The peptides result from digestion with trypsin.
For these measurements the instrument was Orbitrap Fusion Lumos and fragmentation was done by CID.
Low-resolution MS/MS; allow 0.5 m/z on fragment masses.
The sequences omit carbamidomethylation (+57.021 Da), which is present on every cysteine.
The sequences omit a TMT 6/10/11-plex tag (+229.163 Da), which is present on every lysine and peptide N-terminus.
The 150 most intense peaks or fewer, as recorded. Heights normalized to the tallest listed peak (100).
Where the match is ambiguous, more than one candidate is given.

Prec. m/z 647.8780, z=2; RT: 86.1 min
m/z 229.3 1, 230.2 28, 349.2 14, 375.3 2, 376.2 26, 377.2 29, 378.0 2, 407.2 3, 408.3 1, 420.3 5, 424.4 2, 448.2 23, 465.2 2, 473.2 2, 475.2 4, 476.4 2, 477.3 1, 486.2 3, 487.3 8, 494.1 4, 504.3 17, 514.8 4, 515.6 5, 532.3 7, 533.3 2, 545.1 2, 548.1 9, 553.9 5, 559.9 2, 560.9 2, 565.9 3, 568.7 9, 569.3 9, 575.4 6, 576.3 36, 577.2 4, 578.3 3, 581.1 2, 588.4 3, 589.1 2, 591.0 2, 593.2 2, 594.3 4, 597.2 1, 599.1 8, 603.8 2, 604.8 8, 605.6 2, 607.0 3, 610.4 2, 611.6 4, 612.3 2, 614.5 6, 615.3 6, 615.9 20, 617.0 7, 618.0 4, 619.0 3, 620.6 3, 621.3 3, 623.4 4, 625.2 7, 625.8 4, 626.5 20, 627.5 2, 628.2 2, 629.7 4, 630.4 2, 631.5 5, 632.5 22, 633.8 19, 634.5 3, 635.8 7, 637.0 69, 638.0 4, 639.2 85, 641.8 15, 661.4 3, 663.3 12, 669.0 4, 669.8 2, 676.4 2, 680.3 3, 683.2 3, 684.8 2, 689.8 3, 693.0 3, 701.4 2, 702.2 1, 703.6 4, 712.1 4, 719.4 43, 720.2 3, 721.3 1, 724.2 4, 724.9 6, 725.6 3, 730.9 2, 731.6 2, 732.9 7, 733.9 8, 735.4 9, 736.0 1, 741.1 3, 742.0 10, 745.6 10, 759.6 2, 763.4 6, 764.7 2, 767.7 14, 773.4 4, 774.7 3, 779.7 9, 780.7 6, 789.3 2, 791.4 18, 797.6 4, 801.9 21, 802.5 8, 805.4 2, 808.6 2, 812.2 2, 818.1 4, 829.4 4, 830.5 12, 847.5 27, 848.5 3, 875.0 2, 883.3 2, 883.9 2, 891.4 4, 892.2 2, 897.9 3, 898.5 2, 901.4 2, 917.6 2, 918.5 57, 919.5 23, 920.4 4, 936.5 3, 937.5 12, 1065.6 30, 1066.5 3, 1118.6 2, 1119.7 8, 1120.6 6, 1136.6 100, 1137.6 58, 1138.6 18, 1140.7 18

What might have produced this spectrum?
1) FAQSQQK (confident)

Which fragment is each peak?
349.2 a1, 376.2 y1, 377.2 b1, 420.3 a2, 448.2 b2, 487.3 y2-NH3, 504.3 y2, 576.3 b3, 577.2 b3 isotope, 632.5 y3, 639.2 parent-H2O 2+, 663.3 b4, 719.4 y4, 773.4 b5-H2O, 791.4 b5, 829.4 y5-H2O, 830.5 y5-NH3, 847.5 y5, 848.5 y5 isotope, 918.5 y6

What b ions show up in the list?
b1, b2, b3, b4 and b5.